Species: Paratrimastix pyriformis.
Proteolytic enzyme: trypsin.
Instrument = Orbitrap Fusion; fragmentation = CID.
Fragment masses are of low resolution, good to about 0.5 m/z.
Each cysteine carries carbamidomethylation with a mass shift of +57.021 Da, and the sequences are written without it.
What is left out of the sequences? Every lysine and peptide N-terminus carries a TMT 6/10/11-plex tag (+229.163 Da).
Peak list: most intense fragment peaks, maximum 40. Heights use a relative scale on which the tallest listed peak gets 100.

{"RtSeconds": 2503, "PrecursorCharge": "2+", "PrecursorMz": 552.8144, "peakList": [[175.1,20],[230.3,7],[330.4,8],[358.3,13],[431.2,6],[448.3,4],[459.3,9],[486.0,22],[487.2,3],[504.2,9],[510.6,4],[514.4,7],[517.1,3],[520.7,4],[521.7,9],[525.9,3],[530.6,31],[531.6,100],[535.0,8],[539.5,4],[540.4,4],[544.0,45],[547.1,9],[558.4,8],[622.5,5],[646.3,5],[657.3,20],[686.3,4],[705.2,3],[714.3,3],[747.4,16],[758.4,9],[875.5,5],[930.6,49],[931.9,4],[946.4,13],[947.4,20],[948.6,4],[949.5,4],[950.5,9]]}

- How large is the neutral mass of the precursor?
  The m/z less the proton mass (1.00728), all multiplied by 2, is 1103.614 Da.

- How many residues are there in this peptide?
  8 residues long.

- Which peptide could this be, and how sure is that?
  QTVVTGDR 99%

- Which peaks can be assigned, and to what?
  175.1 (y1 +R), 448.3 (y4 +TGD), 547.1 (y5 +V), 646.3 (y6 +V), 747.4 (y7 +T), 358.3 (b1 +Q), 459.3 (b2 +T), 558.4 (b3 +V), 657.3 (b4 +V), 758.4 (b5 +T), 930.6 (b7 +GD), 540.4 (b3-18), 530.6 (a3), 544.0 (precursor-18^2+)

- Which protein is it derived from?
  Fibronectin type-III domain-containing protein (PAPYR_7668, A0ABQ8UGD9), residues 1275 to 1282.

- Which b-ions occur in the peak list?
  b1, b2, b3, b4, b5 and b7.

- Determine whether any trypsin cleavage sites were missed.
  Count: 0.

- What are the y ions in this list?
  y1, y4, y5, y6 and y7.